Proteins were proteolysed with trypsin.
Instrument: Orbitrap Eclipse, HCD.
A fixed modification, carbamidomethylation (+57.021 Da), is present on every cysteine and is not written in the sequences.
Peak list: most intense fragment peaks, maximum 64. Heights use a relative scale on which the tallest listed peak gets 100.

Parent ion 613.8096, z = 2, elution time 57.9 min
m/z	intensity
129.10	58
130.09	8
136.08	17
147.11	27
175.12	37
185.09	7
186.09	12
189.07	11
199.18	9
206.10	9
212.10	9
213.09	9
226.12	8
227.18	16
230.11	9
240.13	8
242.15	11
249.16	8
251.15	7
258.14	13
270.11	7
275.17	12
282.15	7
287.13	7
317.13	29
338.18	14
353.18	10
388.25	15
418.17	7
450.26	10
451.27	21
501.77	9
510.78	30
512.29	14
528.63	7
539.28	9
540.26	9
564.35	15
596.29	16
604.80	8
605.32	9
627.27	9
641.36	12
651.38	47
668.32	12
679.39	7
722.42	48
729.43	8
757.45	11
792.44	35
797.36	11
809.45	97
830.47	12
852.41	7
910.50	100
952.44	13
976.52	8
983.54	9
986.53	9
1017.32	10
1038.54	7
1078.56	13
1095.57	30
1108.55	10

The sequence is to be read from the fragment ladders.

Converting the precursor at m/z 613.8096 (2+) to neutral mass gives 1225.605 Da.

With water plus a proton (19.018) as the starting point, the y ladder from the C-terminus reads:
y1 175.12: +156.10 = R
y2 338.18: +163.06 = Y
y3 451.27: +113.09 = L/I
y4 564.35: +113.08 = L/I
y5 651.38: +87.03 = S
y6 722.42: +71.04 = A
y7 809.45: +87.03 = S
y8 910.50: +101.05 = T
y9 1038.54: +128.04 = Q
y10 1095.57: +57.03 = G
Mass difference, last y ion to MH+: 131.04 = M

b ions: N-terminus first, starting mass one proton (1.007):
b2 189.07: +188.06 = a gap consistent with G + M, or S + T
b3 317.13: +128.06 = Q
b4 418.17: +101.04 = T

Match: MGQTSASILYR, calculated mass 1225.613 Da. Caveat: nothing in these steps tells L from I.

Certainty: very strong
Ion assignments: 910.50 (y8), 809.45 (y7), 722.42 (y6), 651.38 (y5), 175.12 (y1), 510.78 (y9-H2O++), 1095.57 (y10), 317.13 (b3), 451.27 (y3), 136.08 (imm Y), 227.18 (int IL), 564.35 (y4), 338.18 (y2), 1078.56 (y10-NH3), 186.09 (int GQ), 189.07 (b2), 539.28 (y10-H2O++), 230.11 (int QT), 199.18 (int IL-CO), 212.10 (int QT-H2O), 1038.54 (y9), 287.13 (int GQT), 418.17 (b4)